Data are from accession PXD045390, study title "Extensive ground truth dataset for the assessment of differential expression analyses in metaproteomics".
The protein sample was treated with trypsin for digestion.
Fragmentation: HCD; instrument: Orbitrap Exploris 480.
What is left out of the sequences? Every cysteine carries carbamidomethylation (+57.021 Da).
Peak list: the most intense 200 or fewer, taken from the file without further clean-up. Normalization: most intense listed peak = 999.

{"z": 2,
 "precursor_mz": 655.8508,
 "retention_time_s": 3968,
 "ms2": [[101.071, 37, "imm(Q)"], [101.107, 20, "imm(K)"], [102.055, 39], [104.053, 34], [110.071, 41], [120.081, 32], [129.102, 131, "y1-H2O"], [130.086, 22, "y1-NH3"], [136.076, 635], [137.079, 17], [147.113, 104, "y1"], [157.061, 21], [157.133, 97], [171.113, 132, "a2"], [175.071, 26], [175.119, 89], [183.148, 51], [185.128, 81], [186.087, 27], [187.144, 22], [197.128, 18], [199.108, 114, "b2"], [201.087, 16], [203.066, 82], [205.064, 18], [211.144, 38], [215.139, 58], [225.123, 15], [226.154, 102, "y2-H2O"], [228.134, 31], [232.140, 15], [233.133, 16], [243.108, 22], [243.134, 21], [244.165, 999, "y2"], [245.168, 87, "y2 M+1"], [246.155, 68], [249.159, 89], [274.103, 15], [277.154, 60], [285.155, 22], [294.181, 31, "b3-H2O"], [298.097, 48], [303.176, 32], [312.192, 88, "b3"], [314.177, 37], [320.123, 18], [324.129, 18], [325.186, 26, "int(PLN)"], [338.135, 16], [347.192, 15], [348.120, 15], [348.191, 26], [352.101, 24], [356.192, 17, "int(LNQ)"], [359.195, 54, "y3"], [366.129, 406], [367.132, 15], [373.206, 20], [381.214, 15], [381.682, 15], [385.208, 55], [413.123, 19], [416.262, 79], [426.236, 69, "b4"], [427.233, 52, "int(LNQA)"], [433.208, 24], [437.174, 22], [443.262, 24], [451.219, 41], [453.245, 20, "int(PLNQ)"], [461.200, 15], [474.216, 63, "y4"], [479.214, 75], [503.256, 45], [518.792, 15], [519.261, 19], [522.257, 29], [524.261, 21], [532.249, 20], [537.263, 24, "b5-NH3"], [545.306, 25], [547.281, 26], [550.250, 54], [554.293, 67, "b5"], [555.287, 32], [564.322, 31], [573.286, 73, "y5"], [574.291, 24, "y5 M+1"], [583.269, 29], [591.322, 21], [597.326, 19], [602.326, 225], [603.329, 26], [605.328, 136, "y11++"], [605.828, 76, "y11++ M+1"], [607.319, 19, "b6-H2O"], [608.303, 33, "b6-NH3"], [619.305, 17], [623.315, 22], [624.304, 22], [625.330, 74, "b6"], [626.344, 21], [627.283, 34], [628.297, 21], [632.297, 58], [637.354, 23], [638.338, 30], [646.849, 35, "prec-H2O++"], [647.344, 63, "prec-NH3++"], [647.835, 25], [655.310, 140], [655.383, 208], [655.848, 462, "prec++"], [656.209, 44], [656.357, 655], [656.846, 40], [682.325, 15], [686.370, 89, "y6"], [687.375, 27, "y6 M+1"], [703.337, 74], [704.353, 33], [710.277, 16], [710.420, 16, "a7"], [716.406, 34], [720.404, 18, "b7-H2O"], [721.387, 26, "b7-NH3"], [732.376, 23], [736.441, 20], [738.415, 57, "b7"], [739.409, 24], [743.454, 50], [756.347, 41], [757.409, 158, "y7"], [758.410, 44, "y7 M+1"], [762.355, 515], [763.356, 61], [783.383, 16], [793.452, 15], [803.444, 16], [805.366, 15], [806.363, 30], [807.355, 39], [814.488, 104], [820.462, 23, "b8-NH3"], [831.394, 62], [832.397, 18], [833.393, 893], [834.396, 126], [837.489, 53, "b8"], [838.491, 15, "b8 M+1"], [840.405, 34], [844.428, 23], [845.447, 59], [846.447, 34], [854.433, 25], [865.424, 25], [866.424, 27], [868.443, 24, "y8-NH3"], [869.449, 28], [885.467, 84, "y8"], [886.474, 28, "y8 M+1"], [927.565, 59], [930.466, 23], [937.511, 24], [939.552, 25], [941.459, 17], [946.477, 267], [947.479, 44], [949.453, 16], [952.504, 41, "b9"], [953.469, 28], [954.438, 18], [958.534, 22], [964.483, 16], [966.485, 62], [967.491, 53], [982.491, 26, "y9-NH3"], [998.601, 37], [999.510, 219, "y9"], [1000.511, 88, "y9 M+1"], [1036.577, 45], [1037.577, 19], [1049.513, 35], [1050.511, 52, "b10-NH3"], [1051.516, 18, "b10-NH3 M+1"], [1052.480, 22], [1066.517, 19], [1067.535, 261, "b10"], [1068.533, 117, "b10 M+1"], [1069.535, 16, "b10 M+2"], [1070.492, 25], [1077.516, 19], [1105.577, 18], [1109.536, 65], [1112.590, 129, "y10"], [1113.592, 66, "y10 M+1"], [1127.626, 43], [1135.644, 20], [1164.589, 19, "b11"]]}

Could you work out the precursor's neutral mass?
1309.687 Da, which is the difference m/z − 1.00728 multiplied by 2.

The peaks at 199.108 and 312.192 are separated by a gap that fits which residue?
The two peaks differ by 113.084; this matches leucine or isoleucine (L/I), residue mass 113.084.

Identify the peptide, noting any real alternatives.
TPLNQALVDDPK (high)
Further peaks fit a co-eluting peptide: GSPESRPLLVVQAEGSPSR, charge 3, m/z 656.02; its peaks: y1 175.119, y5 503.256, y6 632.297, y7 703.337, y8 831.394, y9 930.466, b9 937.511, b10 1036.577, b11 1135.644